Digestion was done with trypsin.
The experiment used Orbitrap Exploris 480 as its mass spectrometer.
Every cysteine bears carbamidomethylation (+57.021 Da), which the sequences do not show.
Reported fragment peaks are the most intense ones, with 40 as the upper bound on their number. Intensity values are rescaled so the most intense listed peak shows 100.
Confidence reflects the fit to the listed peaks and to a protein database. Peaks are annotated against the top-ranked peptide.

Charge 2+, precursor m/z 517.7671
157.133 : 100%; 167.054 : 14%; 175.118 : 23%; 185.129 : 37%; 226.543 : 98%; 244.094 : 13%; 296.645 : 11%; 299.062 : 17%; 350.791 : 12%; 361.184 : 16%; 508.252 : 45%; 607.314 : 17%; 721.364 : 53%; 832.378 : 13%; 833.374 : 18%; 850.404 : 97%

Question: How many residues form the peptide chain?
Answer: 9 residues.

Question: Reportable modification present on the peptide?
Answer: No reportable modification.

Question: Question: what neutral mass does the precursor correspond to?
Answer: 1033.520 Da, found by subtracting 1.00728 from the m/z and multiplying the difference by 2.

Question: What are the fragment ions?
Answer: a2 (157.133); y7 (850.404); y6 (721.364); y4 (508.252); b2 (185.129); y1 (175.118); y7-NH3 (833.374); y5 (607.314); y3 (361.184); EN internal (244.094)

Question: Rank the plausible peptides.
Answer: AIENVFGER
Est. probability: 0.99

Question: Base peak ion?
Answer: m/z 157.133, ion a2, the first 2 residues (AI), charge 1+, minus CO.

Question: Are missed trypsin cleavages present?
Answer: None were missed.

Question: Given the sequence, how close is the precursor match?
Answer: Theoretical m/z = 517.7669, thus error = +0.4 ppm.